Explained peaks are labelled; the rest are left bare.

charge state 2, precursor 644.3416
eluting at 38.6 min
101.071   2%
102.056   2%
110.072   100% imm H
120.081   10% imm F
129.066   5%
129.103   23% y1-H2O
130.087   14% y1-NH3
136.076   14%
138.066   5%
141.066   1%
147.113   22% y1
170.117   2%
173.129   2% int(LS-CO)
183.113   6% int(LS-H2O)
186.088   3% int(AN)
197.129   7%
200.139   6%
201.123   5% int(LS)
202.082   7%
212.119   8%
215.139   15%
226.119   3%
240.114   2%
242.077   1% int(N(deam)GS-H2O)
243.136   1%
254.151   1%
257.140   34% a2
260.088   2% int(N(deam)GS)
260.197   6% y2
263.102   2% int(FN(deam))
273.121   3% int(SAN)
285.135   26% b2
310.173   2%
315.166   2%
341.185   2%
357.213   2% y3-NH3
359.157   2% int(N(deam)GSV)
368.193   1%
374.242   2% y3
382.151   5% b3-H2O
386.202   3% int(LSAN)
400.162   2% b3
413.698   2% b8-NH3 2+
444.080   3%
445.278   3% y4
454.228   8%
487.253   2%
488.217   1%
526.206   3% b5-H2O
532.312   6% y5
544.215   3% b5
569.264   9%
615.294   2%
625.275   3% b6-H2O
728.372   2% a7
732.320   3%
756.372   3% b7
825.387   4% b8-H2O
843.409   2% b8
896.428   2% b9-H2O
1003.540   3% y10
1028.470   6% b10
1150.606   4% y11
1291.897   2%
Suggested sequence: HFN(deam)GSVLSANIK (very strong, 99%)
Chemical formula: C57H90N16O18 | Mass error: +5.2 ppm | Explained intensity: 73% | Cleavages seen: 9 of 11

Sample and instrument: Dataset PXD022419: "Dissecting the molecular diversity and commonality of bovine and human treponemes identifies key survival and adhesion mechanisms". The sample: material: cell pellet. The peptides result from digestion with trypsin. The instrument in this experiment was Q Exactive.